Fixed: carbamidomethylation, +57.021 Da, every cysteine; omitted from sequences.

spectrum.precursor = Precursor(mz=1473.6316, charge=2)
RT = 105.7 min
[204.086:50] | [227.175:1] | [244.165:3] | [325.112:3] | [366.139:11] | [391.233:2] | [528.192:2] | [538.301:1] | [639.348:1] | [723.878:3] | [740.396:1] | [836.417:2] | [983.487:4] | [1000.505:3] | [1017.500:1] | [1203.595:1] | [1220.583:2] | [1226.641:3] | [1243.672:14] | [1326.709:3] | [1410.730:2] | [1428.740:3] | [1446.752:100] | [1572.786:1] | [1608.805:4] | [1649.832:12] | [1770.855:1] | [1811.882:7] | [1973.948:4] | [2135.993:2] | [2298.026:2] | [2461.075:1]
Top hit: ILYN[+1702.5813]TTFFPK
Confidence: strong, 90%
Monoisotopic mass: 2945.2462 Da
Precursor error: +0.8 ppm
Share of listed intensity explained: 89%
From protein: Protein smoothened (smo, P91682)
Precursor neutral mass: 2945.249 Da
Residues the ladder does not order: Y3-N4, P9-K10
Ions assigned:
204.086 → HexNAc
227.175 → b2
244.165 → y2
366.139 → HexHexNAc
391.233 → y3
528.192 → Hex2HexNAc
538.301 → y4
639.348 → y5
723.878 → Y1++
740.396 → y6
836.417 → b7-NH3
983.487 → b8-NH3
1000.505 → b8
1017.500 → y8
1243.672 → Y0
1446.752 → Y1
1649.832 → Y2
1811.882 → Y3
1973.948 → Y4
2135.993 → Y5

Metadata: The biological material was derived from Drosophila melanogaster. Recorded for this sample: material: whole larvae lysate; extract: anti-Myc immunoprecipitation. Digestion: trypsin. Measured on Q Exactive.